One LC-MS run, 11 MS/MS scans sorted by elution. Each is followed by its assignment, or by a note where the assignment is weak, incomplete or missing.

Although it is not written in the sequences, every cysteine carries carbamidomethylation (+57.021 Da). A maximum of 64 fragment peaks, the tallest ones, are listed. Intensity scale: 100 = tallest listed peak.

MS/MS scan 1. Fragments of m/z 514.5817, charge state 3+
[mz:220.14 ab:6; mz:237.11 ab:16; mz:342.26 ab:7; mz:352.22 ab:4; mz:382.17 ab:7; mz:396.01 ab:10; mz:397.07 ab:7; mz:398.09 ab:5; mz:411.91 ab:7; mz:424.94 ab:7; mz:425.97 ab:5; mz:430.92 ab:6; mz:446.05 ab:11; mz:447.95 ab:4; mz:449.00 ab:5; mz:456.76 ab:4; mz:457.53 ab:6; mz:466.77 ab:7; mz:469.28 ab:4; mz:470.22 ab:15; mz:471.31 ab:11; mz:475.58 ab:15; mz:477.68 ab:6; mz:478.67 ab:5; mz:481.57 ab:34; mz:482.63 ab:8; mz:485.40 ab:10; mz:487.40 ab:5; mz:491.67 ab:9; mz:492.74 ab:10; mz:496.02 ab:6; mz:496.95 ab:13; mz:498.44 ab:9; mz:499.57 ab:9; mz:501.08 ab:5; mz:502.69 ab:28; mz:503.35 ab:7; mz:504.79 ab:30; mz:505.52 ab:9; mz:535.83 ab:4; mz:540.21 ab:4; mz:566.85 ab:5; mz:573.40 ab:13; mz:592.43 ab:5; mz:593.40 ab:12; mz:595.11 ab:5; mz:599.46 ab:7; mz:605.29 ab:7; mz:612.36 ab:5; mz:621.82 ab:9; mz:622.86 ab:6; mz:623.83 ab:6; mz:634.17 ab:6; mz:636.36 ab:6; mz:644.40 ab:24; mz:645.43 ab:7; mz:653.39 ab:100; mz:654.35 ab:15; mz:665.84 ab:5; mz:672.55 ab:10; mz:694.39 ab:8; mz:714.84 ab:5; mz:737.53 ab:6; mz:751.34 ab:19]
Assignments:
446.05 y4
593.40 y5 +F
694.39 y6 +T
751.34 y7 +G
573.40 y11^2+
653.39 y12^2+ +C
481.57 y13^3+ +H
237.11 b2 +VH
644.40 y12-H2O^2+
Proposed sequence: VHCVSAHGTFSPSR, almost certain

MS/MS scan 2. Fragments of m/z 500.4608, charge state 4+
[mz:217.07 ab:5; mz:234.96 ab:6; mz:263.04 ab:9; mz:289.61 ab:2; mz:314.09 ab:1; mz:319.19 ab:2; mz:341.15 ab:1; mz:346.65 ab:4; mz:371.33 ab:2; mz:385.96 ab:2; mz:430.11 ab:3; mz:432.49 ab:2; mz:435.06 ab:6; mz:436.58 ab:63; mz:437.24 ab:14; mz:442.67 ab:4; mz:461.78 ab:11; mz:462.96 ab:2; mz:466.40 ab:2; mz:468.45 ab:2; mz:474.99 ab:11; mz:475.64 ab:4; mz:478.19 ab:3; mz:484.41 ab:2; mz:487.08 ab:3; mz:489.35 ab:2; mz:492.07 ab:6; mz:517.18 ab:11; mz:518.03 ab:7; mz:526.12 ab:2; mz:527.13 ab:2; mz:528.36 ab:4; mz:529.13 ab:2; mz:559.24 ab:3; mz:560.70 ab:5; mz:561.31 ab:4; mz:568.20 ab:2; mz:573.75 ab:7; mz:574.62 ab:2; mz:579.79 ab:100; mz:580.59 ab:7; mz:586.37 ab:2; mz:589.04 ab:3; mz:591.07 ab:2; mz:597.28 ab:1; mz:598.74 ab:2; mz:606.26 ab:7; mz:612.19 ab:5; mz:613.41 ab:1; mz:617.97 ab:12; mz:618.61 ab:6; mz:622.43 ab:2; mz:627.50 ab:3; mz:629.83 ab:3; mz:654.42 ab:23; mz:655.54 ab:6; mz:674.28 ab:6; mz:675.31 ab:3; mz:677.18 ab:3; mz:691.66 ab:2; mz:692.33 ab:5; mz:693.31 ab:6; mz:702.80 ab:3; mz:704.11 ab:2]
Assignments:
461.78 y8^2+
654.42 y11^2+ +PCQ
436.58 y11^3+
579.79 y15^3+
263.04 b2 +FD
692.33 b6
474.99 y12^3+ or b8^2+
517.18 y9-H2O^2+ or y9-NH3^2+
617.97 y16^3+ or b11^2+
Proposed sequence: FDGPCDPCQGTHHDLSR, almost certain

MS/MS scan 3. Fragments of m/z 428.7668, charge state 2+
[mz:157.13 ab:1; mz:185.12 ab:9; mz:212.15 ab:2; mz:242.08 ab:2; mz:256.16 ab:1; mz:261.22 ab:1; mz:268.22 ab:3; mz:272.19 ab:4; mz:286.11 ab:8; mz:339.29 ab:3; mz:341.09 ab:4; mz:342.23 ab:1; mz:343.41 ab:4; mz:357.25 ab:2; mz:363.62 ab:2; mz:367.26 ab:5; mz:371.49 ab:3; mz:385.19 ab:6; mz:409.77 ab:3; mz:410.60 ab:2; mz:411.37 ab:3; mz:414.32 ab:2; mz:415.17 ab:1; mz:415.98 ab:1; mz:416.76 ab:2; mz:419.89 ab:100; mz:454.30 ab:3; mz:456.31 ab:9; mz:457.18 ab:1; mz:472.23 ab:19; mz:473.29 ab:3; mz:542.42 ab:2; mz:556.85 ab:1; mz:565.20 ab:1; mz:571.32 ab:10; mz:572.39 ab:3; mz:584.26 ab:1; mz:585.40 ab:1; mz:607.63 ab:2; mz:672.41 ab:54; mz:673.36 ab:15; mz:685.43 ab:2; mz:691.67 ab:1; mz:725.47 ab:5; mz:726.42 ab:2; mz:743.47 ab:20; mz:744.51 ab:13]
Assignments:
272.19 y2 +PR
385.19 y3 +L
456.31 y4 +A
725.47 y6 +LR
472.23 b4
367.26 y3-H2O
454.30 b4-H2O
419.89 p-H2O^2+
457.18 y4 13C
473.29 b4 13C
726.42 y6 13C
Proposed sequence: MLRALPR, less likely or VATISLPR, less likely or VTIASLPR, less likely

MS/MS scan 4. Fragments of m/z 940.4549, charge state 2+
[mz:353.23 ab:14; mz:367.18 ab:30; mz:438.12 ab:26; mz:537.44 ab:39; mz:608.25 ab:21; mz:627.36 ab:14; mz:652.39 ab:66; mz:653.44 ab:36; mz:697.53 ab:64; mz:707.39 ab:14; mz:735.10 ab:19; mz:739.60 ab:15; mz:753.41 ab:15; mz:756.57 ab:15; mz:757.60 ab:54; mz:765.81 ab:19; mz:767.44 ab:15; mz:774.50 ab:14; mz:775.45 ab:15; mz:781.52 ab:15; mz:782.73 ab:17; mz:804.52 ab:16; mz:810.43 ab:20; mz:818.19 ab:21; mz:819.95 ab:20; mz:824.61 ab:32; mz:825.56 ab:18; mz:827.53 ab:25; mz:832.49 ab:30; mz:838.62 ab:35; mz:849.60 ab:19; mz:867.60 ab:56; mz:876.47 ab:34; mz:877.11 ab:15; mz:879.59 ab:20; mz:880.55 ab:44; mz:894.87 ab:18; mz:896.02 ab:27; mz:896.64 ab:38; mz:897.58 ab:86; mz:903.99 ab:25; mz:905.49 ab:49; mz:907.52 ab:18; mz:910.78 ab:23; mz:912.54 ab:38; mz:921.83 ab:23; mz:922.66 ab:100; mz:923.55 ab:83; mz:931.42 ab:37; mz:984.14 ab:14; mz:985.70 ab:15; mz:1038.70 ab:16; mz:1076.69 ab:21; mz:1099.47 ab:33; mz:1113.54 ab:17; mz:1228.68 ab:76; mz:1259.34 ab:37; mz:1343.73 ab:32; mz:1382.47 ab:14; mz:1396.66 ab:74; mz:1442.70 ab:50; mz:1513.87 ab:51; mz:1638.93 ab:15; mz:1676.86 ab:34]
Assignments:
367.18 y3 +YGK
438.12 y4 +A
537.44 y5 +V
652.39 y6 +D
767.44 y7 +D
1099.47 y10 +GFQ
1259.34 y11 +C
1396.66 y12 +H
1638.93 y14 +IE
819.95 y14^2+
876.47 y15^2+ +L
781.52 b6
838.62 b7 +G
985.70 b8 +F
1113.54 b9 +Q
1228.68 b10 +D
1343.73 b11 +D
1442.70 b12 +V
1513.87 b13 +A
757.60 b13^2+
1676.86 b14 +Y
753.41 a6
810.43 a7
867.60 b15^2+ or y15-H2O^2+
931.42 p-H2O^2+
653.44 y6 13C
Proposed sequence: KLIEHCGFQDDVAYGK, almost certain

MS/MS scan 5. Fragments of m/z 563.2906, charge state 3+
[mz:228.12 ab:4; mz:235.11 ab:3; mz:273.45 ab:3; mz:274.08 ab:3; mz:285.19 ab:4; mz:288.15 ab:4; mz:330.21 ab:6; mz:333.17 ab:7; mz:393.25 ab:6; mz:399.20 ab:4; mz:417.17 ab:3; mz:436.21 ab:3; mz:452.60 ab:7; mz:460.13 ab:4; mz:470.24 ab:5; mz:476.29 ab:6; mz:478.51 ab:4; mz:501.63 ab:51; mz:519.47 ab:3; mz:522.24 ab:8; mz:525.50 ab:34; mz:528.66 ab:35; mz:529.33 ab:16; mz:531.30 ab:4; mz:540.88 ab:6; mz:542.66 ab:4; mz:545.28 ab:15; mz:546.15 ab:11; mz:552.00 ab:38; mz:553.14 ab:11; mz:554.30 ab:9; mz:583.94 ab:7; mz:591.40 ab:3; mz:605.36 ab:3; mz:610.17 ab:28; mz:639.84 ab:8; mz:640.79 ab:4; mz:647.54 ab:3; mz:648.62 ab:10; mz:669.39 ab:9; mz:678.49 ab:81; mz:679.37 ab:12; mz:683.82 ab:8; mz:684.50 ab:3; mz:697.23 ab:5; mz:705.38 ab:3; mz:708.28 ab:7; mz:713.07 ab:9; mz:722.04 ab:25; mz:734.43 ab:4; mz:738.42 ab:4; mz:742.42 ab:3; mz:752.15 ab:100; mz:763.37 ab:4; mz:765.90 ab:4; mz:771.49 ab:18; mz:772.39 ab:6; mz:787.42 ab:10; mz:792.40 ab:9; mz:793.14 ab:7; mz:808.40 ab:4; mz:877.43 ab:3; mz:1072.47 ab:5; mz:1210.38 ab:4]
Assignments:
393.25 y3 +FVK
522.24 y4 +E
610.17 y10^2+
678.49 y11^2+ +H
752.15 y12^2+ +F
501.63 y12^3+
787.42 y13^2+ +A
525.50 y13^3+
333.17 b3 +NAF
470.24 b4 +H
583.94 b10^2+
648.62 b11^2+ +E
722.04 b12^2+ +F
771.49 b13^2+ +V
669.39 y11-H2O^2+
713.07 b12-H2O^2+
Proposed sequence: NAFHNSPLREEFVK, almost certain

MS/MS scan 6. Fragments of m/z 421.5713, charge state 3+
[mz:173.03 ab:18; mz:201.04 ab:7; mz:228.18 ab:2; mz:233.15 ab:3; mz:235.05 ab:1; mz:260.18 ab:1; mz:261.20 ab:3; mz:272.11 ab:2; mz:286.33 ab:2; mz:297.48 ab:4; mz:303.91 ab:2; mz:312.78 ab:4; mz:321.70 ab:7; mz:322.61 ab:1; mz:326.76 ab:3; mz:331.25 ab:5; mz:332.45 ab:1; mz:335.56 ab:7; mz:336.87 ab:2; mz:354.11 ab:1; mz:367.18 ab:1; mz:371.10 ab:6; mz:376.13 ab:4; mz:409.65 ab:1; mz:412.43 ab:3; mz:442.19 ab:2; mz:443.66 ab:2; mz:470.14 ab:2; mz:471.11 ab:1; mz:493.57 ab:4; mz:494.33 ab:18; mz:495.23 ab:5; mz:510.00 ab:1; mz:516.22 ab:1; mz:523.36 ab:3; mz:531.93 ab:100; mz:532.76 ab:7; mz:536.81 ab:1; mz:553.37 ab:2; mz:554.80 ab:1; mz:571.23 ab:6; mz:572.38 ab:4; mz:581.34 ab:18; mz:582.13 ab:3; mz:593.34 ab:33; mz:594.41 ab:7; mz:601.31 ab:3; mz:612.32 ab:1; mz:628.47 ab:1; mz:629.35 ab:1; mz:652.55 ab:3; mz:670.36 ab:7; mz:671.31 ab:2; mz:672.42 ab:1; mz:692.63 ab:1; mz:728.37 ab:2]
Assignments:
670.36 y5
531.93 y8^2+ +VRH
581.34 y9^2+ +V
201.04 b2 +TV
593.34 b5 +VRH
494.33 b8^2+ +HEE
173.03 a2
272.11 a3
594.41 b5 13C
671.31 y5 13C
Proposed sequence: TVVRHHEEKK, highly likely

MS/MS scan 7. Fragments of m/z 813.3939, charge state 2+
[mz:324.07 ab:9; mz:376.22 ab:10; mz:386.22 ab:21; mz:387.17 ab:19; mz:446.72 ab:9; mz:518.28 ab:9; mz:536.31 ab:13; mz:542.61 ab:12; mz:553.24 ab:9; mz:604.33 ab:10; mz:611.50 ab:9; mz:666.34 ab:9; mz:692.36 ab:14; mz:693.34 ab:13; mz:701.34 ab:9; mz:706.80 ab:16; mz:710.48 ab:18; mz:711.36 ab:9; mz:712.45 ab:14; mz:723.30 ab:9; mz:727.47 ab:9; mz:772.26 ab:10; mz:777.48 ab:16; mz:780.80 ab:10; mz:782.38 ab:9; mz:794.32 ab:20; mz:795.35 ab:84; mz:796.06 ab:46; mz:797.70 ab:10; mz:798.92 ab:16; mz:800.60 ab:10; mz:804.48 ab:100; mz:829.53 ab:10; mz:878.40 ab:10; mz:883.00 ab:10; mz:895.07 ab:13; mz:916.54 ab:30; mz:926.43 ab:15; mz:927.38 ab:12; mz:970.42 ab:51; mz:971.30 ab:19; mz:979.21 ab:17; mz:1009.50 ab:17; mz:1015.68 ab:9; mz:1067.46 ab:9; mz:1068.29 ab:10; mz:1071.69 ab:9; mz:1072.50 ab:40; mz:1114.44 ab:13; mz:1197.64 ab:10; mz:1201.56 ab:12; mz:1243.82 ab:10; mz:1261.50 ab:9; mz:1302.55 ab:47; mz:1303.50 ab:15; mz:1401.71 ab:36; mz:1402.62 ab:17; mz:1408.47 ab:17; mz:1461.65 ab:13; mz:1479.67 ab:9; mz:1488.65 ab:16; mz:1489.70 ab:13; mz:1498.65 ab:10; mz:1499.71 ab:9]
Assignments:
829.53 y7
916.54 y8 +S
1015.68 y9 +V
1072.50 y10 +G
1201.56 y11 +E
1302.55 y12 +T
1401.71 y13 +V
701.34 y13^2+
1488.65 y14 +S
324.07 b3 +HSV
611.50 b6 +TEG
710.48 b7 +V
926.43 b9 +SE
1114.44 b11 +TS
1261.50 b12 +F
1408.47 b13 +F
1479.67 b14 +A
536.31 b5-H2O
1009.50 b10-H2O
1461.65 b14-H2O
804.48 p-H2O^2+
711.36 b7 13C
1303.50 y12 13C
1402.62 y13 13C
1489.70 y14 13C
Proposed sequence: HSVTEGVSETSFFAK, almost certain

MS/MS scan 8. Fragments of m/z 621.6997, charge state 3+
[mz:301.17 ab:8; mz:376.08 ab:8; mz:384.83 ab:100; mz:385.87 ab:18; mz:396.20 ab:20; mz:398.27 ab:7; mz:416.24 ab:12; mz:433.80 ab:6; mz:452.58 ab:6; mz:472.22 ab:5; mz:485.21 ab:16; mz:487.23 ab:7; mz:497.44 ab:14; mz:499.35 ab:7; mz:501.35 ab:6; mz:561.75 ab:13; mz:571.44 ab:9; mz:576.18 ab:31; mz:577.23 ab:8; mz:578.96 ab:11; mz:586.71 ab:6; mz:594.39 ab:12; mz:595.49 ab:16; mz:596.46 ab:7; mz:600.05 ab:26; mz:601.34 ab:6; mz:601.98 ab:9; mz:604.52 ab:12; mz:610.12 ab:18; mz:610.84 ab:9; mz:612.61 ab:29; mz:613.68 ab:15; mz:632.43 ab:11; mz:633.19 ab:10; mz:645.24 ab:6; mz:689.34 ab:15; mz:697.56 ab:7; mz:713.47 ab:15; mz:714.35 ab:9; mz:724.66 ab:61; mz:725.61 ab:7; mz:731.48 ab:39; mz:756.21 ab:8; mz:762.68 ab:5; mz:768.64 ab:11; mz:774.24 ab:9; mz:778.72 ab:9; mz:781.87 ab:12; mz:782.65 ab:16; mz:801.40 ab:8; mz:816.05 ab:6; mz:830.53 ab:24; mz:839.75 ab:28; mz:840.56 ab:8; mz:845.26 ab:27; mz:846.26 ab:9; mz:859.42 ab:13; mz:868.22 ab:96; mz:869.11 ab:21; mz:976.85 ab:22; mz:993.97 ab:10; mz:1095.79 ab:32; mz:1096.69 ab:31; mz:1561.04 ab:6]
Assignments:
499.35 y4
768.64 y6 +LR
576.18 y10^2+
632.43 y11^2+ +L
689.34 y12^2+ +L
724.66 y13^2+ +A
781.87 y14^2+ +D
839.75 y15^2+ +D
868.22 y16^2+ +G
301.17 b3 +KGD
416.24 b4 +D
487.23 b5 +A
713.47 b7 +LL
1095.79 b11
731.48 b14^2+ +LRP
1561.04 b15 +V
845.26 b16^2+ +K
830.53 y15-H2O^2+
398.27 b4-H2O
714.35 b7 13C
Proposed sequence: KGDDALLPIGDLRPVKR, almost certain

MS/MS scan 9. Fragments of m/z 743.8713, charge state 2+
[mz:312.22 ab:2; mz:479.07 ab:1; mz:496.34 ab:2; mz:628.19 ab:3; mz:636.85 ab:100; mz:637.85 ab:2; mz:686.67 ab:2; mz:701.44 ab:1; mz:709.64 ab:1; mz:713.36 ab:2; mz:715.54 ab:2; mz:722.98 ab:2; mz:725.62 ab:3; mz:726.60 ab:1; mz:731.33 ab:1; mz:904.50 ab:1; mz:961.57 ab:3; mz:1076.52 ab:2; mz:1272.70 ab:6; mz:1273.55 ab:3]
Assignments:
496.34 y4
961.57 y8
1076.52 y9 +D
1272.70 y11 +PV
636.85 y11^2+
312.22 b3 +TIP
1273.55 y11 13C
Proposed sequence: TIPVDGNFFGYTR, almost certain

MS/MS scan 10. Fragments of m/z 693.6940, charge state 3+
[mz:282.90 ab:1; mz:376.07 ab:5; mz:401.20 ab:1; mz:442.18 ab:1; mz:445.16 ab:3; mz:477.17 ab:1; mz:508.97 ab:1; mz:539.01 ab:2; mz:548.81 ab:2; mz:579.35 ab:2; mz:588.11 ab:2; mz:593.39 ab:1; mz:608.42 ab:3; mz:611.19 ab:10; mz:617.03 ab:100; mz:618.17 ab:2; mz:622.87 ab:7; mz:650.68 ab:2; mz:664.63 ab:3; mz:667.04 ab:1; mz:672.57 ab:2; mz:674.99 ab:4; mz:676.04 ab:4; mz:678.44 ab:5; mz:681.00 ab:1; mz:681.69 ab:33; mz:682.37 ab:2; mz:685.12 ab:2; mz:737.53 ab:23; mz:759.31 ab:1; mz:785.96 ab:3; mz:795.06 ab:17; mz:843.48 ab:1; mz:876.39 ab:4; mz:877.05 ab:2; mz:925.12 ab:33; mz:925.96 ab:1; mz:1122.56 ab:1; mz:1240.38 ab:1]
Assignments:
579.35 y10^2+
622.87 y11^2+ +S
737.53 y13^2+ +TQ
795.06 y14^2+ +D
876.39 y15^2+ +Y
925.12 y16^2+ +P
617.03 y16^3+
650.68 y17^3+ +T
674.99 b12^2+
785.96 y14-H2O^2+
611.19 y16-H2O^3+
Proposed sequence: ETPYDTQSLQNALKETLK, highly likely

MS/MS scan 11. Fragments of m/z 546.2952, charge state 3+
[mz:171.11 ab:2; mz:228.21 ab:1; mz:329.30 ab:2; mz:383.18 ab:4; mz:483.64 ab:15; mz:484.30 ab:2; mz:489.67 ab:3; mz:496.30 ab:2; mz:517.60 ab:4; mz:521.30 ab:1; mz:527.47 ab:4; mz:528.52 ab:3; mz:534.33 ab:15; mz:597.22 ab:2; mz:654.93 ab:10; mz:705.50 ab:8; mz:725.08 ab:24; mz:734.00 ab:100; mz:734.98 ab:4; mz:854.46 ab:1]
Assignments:
383.18 y3 +AHR
496.30 y4 +L
654.93 y12^2+
705.50 y13^2+ +T
734.00 y14^2+ +G
489.67 y14^3+
527.47 y15^3+ +L
171.11 b2 +GL
228.21 b3 +G
725.08 y14-H2O^2+
483.64 y14-H2O^3+
484.30 b10-H2O^2+
Proposed sequence: GLGTDEDAIIGVLAHR, highly likely

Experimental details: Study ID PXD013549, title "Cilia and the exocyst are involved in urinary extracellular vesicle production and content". The sample was taken from Canis lupus familiaris. Sample details: strain: MDCK; material: extracellular vesicles from conditioned medium; medium: MEM with 5% exosome-depleted FBS; extract: ultracentrifugation pellet, tryptic digest. The digest was prepared with trypsin. Data were collected on LTQ Orbitrap Elite. Fragment masses are of low resolution, good to about 0.5 m/z.